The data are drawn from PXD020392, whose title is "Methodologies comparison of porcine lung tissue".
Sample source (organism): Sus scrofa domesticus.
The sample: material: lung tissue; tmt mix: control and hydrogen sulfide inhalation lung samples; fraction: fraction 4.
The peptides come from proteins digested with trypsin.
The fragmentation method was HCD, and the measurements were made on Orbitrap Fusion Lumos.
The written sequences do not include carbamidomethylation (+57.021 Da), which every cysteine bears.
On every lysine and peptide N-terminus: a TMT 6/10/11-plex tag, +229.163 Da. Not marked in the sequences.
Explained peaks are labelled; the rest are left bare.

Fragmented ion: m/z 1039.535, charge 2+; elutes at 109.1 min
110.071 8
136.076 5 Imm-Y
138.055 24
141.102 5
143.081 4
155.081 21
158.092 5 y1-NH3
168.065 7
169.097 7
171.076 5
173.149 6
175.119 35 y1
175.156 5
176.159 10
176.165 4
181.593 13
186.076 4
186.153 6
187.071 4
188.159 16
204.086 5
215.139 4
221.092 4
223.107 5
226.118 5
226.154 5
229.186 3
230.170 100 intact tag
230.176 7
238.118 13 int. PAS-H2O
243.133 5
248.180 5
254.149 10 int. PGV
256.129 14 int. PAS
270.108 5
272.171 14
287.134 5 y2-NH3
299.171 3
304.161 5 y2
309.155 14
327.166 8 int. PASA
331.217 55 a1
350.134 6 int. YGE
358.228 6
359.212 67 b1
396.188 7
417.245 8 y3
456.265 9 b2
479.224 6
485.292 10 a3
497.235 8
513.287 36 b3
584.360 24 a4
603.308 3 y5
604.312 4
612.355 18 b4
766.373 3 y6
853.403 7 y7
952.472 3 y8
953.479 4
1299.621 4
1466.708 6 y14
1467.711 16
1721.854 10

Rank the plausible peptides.
EPGVPASASTVSYGELER (prob. 99%)

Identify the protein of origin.
Myosin heavy chain 14 (MYH14, A0A8D1YSS1), residues 228 to 245.

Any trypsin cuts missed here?
Zero.